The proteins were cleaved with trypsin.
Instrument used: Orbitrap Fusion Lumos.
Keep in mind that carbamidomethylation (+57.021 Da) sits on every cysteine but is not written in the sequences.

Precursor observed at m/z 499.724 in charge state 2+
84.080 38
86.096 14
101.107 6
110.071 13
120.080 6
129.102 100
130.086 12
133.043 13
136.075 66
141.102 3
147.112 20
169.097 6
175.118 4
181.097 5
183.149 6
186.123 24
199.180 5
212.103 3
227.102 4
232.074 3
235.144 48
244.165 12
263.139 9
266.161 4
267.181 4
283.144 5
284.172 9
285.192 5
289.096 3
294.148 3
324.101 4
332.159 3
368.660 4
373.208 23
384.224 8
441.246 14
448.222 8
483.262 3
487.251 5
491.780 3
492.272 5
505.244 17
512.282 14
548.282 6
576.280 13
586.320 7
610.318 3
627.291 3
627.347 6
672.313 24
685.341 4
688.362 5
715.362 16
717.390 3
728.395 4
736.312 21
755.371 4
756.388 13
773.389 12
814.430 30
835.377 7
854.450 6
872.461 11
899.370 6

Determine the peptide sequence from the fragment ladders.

With m/z 499.724 and charge 2+, the precursor has a neutral mass of 997.433 Da.

y series, C-terminal residue first, counted from water plus a proton (19.018):
y1 147.112: +128.094 = K
y2 294.148: +147.036 = M(+15.99)
y4 448.222: +154.074 = possibly G + P
y5 505.244: +57.022 = G
y6 576.280: +71.036 = A
y7 736.312: +160.032 = C(+57.02)
y8 899.370: +163.058 = Y
Step from the final y ion to the whole peptide (MH+): 99.07 = V

From these steps alone: VYCAG<154.074>M(ox)K.

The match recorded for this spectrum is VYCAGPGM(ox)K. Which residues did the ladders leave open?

154.074 Da is PG, whose residues add up to 154.074.
Its calculated mass is 997.436 Da, and the precursor gives 997.433.

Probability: 0.99
Interpreted peaks: 147.112: y1 +K, 294.148: y2 +M(ox), 448.222: y4 +PG, 505.244: y5 +G, 576.280: y6 +A, 736.312: y7 +C, 368.660: y7^2, 899.370: y8 +Y, 263.139: b2 +VY, 129.102: y1-H2O, 130.086: y1-NH3, 384.224: y4-CH4SO, 441.246: y5-CH4SO, 512.282: y6-CH4SO, 672.313: y7-CH4SO, 835.377: y8-CH4SO, 235.144: a2, 212.103: GPG internal, 289.096: CAG internal, 84.080: imm(K-NH3), 101.107: imm(K), 133.043: imm(C(cam)), 136.075: imm(Y)
Probably co-isolated: GKVEVNPEK [z=2] - 186.123: b2, 285.192: b3, 373.208: y3, 487.251: y4, 586.320: y5, 627.347: b6, 715.362: y6, 814.430: y7